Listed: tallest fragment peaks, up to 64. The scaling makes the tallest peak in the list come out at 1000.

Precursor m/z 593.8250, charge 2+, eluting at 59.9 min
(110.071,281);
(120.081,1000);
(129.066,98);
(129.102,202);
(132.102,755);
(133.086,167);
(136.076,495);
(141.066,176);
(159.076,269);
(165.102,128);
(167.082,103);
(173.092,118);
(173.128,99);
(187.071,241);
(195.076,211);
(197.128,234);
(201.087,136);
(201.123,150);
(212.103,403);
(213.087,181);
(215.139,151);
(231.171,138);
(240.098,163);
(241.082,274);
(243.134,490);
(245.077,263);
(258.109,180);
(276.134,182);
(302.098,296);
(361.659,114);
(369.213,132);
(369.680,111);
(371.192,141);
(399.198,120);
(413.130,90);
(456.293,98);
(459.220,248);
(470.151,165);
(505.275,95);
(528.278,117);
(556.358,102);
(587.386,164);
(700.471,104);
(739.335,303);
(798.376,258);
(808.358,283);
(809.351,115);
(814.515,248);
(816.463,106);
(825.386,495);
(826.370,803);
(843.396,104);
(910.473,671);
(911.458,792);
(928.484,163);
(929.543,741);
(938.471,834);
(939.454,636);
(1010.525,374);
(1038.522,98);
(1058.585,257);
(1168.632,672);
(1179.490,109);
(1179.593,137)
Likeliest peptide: QEDNLRSLVL
Estimated probability: 0.99
Elemental formula: C50H87N15O18
Error: +0.1 ppm
Share of listed intensity explained: 39%
Bonds covered: 8 of 9
Organism: Homo sapiens
Observed mass: 1185.635 Da
Interpreted peaks:
(110.071,281) <?>;
(120.081,1000) <?>;
(129.066,98) <?>;
(129.102,202) <?>;
(132.102,755) <y1>;
(133.086,167) <?>;
(136.076,495) <?>;
(141.066,176) <?>;
(159.076,269) <?>;
(165.102,128) <?>;
(167.082,103) <?>;
(173.092,118) <?>;
(173.128,99) <?>;
(187.071,241) <?>;
(195.076,211) <?>;
(197.128,234) <?>;
(201.087,136) <?>;
(201.123,150) <?>;
(212.103,403) <?>;
(213.087,181) <?>;
(215.139,151) <?>;
(231.171,138) <y2>;
(240.098,163) <b2-H2O>;
(241.082,274) <b2-NH3>;
(243.134,490) <?>;
(245.077,263) <?>;
(258.109,180) <b2>;
(276.134,182) <?>;
(302.098,296) <?>;
(361.659,114) <?>;
(369.213,132) <?>;
(369.680,111) <b6-H2O(2+)>;
(371.192,141) <?>;
(399.198,120) <?>;
(413.130,90) <?>;
(456.293,98) <int RSLV>;
(459.220,248) <?>;
(470.151,165) <b4-NH3>;
(505.275,95) <?>;
(528.278,117) <b9(2+)>;
(556.358,102) <?>;
(587.386,164) <y5>;
(700.471,104) <y6>;
(739.335,303) <b6-NH3>;
(798.376,258) <?>;
(808.358,283) <?>;
(809.351,115) <?>;
(814.515,248) <y7>;
(816.463,106) <?>;
(825.386,495) <b7-H2O>;
(826.370,803) <b7-NH3>;
(843.396,104) <b7>;
(910.473,671) <?>;
(911.458,792) <?>;
(928.484,163) <?>;
(929.543,741) <y8>;
(938.471,834) <b8-H2O>;
(939.454,636) <b8-NH3>;
(1010.525,374) <?>;
(1038.522,98) <b9-NH3>;
(1058.585,257) <y9>;
(1168.632,672) <?>;
(1179.490,109) <?>;
(1179.593,137) <?>

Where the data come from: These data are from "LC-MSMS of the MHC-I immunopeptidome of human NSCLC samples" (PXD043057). Species of origin: Homo sapiens. The sample: material: lung tumor tissue; clinical group: non-small cell lung carcinoma; extract: MHC class I immunoprecipitation (W6/32), eluted peptides. The peptides were measured without protease digestion. Source instrument: orbitrap.